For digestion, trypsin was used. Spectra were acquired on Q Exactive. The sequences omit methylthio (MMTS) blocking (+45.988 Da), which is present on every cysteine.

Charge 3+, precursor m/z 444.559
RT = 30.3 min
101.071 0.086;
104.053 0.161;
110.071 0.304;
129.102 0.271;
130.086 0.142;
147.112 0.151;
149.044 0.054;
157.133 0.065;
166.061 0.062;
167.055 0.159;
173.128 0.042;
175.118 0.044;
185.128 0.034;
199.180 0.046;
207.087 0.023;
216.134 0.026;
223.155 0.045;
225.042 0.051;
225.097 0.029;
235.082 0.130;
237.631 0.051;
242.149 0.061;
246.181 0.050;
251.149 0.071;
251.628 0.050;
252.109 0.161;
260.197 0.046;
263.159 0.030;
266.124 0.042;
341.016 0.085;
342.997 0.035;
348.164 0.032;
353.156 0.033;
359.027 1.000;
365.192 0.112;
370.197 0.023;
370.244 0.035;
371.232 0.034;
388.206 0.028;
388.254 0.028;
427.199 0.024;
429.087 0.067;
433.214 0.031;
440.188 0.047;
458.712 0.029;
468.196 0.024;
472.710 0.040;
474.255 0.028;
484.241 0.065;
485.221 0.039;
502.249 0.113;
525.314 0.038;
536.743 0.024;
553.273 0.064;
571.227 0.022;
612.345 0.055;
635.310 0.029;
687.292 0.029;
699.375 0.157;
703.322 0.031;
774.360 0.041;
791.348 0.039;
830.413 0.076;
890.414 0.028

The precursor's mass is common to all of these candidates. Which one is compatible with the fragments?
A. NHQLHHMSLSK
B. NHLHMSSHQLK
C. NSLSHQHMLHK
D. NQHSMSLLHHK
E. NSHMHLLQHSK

Candidate B, NHLHMSSHQLK. Matches among the b and y ions: 2 for A, 15 for B, 1 for C, 1 for D and 2 for E.

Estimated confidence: 99%
Ion assignments:
mz,ion
147.11,y1
260.20,y2
388.25,y3
525.31,y4
263.16,y4 2+
612.35,y5
699.38,y6
830.41,y7
484.24,y8 2+
252.11,b2
365.19,b3
502.25,b4
251.63,b4 2+
472.71,b8 2+
536.74,b9 2+
129.10,y1-H2O
130.09,y1-NH3
370.24,y3-H2O
371.23,y3-NH3
235.08,b2-NH3
348.16,b3-NH3
485.22,b4-NH3
474.26,a4
353.16,int. SHQ
388.21,int. HLH
440.19,int. SSHQ
101.07,immonium Q
104.05,immonium M
110.07,immonium H